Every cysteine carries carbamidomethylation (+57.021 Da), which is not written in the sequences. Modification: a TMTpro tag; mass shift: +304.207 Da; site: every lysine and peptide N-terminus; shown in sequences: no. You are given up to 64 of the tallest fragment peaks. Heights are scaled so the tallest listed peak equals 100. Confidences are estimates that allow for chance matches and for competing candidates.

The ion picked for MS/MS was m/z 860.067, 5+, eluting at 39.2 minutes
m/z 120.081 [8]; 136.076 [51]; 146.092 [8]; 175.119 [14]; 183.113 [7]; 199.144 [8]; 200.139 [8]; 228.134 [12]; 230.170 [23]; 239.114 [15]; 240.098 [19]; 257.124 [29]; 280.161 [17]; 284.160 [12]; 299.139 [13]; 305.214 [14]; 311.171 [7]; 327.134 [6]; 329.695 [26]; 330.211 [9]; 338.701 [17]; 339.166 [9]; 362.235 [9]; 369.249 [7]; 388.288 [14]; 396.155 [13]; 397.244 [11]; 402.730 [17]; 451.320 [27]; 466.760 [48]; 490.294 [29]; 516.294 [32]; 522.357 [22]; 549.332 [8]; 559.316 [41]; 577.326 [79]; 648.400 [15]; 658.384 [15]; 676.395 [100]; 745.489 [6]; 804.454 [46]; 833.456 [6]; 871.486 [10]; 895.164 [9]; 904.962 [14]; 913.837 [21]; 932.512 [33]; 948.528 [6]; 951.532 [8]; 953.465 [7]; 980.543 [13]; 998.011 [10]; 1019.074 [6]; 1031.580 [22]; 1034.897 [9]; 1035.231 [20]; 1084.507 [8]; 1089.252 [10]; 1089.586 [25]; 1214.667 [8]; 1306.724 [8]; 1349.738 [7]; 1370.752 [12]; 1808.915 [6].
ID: GQSVQQVYYSIGALAKSVYEKMFNWMVTR (0.99)
Modifications: only the fixed ones
Calculated mass: 4295.3057 Da
Bonds covered: 17 of 28
Measured neutral mass: 4295.299 Da
Residues the ladder does not order: G12-L14, A15-K16, S17-V18, Y19-K21, F23-T28
Assignments: 120.081 F immonium, 136.076 Y immonium, 175.119 y1, 200.139 internal VQ-CO, 228.134 internal VQ, 257.124 internal QQ, 299.139 internal YY-CO, 305.214 cleaved tag, 327.134 internal YY, 362.235 b1, 490.294 b2, 549.332 a3, 559.316 b3-H2O, 577.326 b3, 648.400 a4, 658.384 b4-H2O, 676.395 b4, 804.454 b5, 833.456 y15+++, 904.962 y11++, 913.837 y18+++, 932.512 b6, 951.532 y19+++, 953.465 y7, 980.543 y20+++, 998.011 y13++, 1031.580 b7, 1034.897 y21+++, 1035.231 y21+++ isotope, 1084.507 y8, 1089.252 y22+++, 1089.586 y22+++ isotope, 1808.915 y11

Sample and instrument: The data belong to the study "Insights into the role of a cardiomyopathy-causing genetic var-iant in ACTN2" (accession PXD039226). Organism of origin: Mus musculus. The sample: strain: C57BL/6J; material: embryonic heart ventricle; time: embryonic day 15.5; multiplexed genotypes: wild type and homozygous Actn2 p.Met228Thr (6 each). The peptides come from proteins digested with trypsin. Analysis was carried out on Q Exactive HF.